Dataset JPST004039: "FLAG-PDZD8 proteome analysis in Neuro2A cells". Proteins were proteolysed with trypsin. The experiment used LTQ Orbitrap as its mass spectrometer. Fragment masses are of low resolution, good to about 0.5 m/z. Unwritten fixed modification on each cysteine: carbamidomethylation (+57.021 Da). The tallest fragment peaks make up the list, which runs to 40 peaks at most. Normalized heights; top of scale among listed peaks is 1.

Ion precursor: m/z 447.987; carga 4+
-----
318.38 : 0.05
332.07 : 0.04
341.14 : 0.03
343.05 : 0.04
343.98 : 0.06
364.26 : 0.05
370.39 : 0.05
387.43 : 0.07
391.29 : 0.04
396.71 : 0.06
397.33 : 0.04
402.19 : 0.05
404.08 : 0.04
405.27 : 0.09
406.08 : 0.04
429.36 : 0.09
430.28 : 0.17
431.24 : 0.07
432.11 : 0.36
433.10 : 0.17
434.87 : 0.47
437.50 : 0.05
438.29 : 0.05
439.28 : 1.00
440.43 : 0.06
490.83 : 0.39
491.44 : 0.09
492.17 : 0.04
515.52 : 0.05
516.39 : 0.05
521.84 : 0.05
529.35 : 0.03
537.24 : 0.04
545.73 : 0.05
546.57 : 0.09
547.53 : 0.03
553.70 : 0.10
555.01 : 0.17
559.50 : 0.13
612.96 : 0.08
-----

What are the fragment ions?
[(364.26, "b3"), (405.27, "b7++"), (490.83, "y8++"), (555.01, "y9++"), (559.50, "y14+++")]

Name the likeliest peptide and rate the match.
ILHESTQTDKALYNR
Assignment confidence: 0.98

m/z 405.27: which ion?
The m/z 405.27 peak is b7++, meaning the first 7 residues (ILHESTQ), charge 2+.